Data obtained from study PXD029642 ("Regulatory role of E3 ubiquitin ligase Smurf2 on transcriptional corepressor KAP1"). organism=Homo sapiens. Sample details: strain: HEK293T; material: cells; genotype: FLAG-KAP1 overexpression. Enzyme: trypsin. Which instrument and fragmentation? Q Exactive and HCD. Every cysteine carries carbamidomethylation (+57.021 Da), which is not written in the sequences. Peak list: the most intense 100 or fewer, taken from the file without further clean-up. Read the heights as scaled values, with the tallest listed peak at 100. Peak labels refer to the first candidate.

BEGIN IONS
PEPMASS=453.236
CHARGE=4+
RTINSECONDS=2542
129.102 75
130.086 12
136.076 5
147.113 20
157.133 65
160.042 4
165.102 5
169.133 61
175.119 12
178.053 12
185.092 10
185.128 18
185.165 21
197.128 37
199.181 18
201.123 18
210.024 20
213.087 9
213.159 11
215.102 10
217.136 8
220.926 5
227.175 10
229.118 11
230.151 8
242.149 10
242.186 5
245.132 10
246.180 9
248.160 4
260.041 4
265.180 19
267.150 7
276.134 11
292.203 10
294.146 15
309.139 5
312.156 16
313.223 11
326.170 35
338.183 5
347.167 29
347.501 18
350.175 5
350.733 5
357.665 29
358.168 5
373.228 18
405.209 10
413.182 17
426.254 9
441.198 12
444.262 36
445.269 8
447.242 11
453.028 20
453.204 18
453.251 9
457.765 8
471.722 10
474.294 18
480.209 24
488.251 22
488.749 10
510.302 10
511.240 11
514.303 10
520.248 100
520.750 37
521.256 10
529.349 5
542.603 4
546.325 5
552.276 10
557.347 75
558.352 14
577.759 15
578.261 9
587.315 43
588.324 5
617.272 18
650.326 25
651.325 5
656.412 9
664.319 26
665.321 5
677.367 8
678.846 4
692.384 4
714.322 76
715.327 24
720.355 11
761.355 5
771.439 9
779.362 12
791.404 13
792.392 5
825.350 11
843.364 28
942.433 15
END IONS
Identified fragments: 147.113 y1 +K | 294.146 y2 +M(ox) | 480.209 y4 +GE | 617.272 y5 +H | 309.139 y5 2+ | 714.322 y6 +P | 357.665 y6 2+ | 843.364 y7 +E | 942.433 y8 +V | 471.722 y8 2+ | 520.248 y9 2+ +P | 347.167 y9 3+ | 577.759 y10 2+ +D | 542.603 y14 3+ | 185.128 b2 +AL | 313.223 b3 +K | 444.262 b4 +M | 557.347 b5 +I | 656.412 b6 +V | 771.439 b7 +D | 129.102 y1-H2O | 130.086 y1-NH3 | 230.151 y2-CH4SO | 650.326 y6-CH4SO | 779.362 y7-CH4SO | 825.350 y7-H2O | 413.182 y7-H2O 2+ | 511.240 y9-H2O 2+ | 426.254 b4-H2O | 157.133 a2 | 529.349 a5 | 169.133 int(PV-CO) | 185.092 int(DP-CO) | 185.165 int(IV-CO) | 197.128 int(PV) | 201.123 int(VE-CO) | 213.087 int(DP) | 213.159 int(IV) | 215.102 int(VD) | 217.136 int(MI-CO) | 229.118 int(VE) | 242.186 int(LK) | 245.132 int(MI) | 312.156 int(VDP) | 326.170 int(PVE) | 373.228 int(LKM) | 441.198 int(DPVE) | 347.501 y9 3+ 13C | 358.168 y6 2+ 13C | 445.269 b4 13C | 520.750 y9 2+ 13C | 521.256 y9 2+ 13C2 | 558.352 b5 13C | 578.261 y10 2+ 13C | 651.325 y6-CH4SO 13C | 715.327 y6 13C
Candidate: ALKMIVDPVEPHGEM(ox)K, probability 99%
Modifications: oxidation on M15; Formula: C79H132N20O24S2; Calculated monoisotopic mass: 1808.9165 Da; Explained intensity: 72%; Source protein: Transcription intermediary factor 1-beta (TRIM28, Q13263); Species: Homo sapiens; Observed mass: 1808.915 Da; Residues whose order the peaks leave open: A1-L2, G13-E14